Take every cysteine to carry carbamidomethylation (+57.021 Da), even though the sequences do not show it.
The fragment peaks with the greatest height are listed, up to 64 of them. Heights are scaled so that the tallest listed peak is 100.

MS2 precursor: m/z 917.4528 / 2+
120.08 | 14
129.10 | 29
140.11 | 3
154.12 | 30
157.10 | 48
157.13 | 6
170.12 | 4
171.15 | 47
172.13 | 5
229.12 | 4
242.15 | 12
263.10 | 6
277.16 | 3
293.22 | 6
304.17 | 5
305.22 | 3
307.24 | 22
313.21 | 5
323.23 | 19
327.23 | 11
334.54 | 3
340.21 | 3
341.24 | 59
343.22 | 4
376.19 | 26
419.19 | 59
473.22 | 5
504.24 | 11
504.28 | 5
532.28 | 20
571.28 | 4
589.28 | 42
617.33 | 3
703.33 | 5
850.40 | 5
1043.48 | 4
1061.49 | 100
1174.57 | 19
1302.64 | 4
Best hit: (+43.01)-IFDLQLPNFNPSEEK
ID confidence: fairly confident, 90%
Other candidates: -
Modifications: carbamylation on the N-terminus; Chemical formula: C83H124N20O27; Calculated monoisotopic mass: 1832.8945 Da; Precursor error: -1.9 ppm; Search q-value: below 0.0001; Species: Mus musculus; Precursor neutral mass: 1832.891 Da; Residues the ladder does not order: P7-N8, P11-K15
Labelled peaks: {"y5": 589.28, "y6": 703.33, "y7": 850.40, "y9": 1061.49, "y10": 1174.57, "y11": 1302.64, "b1": 157.10, "b2": 304.17, "b3": 419.19, "b4": 532.28, "y5-18": 571.28, "y9-18": 1043.48, "a1": 129.10, "a4": 504.28, "int DL": 229.12, "int LQ": 242.15, "int FD": 263.10, "int FDL": 376.19, "int PNFN": 473.22, "int FDLQ": 504.24, "imm(F)": 120.08}

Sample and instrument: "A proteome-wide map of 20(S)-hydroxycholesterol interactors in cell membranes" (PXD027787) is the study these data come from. Source organism: Mus musculus. The sample: strain: NIH3T3; material: cell lysate; extract: biotinylated 20(S)-hydroxycholesterol probe pulldown. Protein cleavage by trypsin. For these spectra the fragmentation method was HCD.